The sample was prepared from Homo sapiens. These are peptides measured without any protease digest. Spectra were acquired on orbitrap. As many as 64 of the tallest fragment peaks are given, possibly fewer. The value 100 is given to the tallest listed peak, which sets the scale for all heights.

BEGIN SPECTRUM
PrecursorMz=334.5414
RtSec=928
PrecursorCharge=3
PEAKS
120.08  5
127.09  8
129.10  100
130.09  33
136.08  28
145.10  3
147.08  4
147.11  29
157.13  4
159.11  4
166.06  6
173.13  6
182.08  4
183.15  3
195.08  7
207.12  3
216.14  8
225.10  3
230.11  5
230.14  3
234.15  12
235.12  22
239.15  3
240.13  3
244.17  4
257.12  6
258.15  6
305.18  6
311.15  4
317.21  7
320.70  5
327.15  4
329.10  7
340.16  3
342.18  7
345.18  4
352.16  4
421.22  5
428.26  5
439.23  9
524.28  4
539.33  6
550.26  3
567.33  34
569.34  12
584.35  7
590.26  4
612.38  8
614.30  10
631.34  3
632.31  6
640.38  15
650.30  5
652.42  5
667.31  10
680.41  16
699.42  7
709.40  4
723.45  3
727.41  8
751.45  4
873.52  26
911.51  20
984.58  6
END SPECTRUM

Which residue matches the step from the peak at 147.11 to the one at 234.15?
Measured gap 87.04 versus residue mass 87.03: a match to serine (S).

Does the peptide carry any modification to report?
No modification to report.

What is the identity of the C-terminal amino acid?
Lysine, written K.

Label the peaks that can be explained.
y(1)+ +K = 147.11 | y(2)+ +S = 234.15 | y(3)+ +A = 305.18 | y(8)+ = 873.52 | b(5)+ = 584.35 | b(8)++ +IAS = 428.26 | y(1)-H2O+ = 129.10 | y(1)-NH3+ = 130.09 | y(2)-H2O+ = 216.14 | b(5)-NH3+ = 567.33 | b(6)-NH3+ = 680.41 | b(7)-NH3+ = 751.45

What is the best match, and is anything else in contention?
KVRAEIASK - high

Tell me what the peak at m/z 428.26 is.
The peak at m/z 428.26 is the ion b(8)++, which here means the first 8 residues (KVRAEIAS), charge 2+.